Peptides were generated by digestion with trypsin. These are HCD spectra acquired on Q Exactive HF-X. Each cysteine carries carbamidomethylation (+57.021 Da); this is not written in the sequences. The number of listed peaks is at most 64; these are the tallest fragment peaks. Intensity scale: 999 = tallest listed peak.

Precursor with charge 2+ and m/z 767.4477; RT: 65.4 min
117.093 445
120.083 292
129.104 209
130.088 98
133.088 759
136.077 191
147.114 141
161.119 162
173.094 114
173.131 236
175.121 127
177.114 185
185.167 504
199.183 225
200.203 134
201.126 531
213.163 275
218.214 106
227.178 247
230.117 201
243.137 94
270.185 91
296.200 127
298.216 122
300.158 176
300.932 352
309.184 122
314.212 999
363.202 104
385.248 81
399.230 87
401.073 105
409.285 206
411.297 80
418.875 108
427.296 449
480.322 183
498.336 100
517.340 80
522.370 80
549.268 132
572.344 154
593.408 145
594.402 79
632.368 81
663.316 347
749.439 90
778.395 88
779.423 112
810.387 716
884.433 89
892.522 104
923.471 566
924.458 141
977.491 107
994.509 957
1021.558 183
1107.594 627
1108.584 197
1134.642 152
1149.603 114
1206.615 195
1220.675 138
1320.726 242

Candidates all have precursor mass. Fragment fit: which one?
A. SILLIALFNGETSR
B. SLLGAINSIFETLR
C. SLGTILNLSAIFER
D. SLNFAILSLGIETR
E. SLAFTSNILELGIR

The answer is A, SILLIALFNGETSR. Count of matched b and y ions: 12 for A, 4 for B, 2 for C, 2 for D and 2 for E.

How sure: confident, 99%
Ion assignments:
m/z 314.212: b3
m/z 994.509: y9
m/z 810.387: y7
m/z 1107.594: y10
m/z 923.471: y8
m/z 201.126: b2
m/z 427.296: b4
m/z 663.316: y6
m/z 120.083: imm F
m/z 227.178: int. IL
m/z 173.131: a2
m/z 199.183: int. IL-CO
m/z 409.285: b4-H2O
m/z 593.408: b6-H2O
m/z 1220.675: y11
m/z 549.268: y5
m/z 175.121: y1
m/z 296.200: b3-H2O
m/z 298.216: int. LIA
m/z 977.491: y9-NH3
m/z 363.202: y3
m/z 522.370: b5-H2O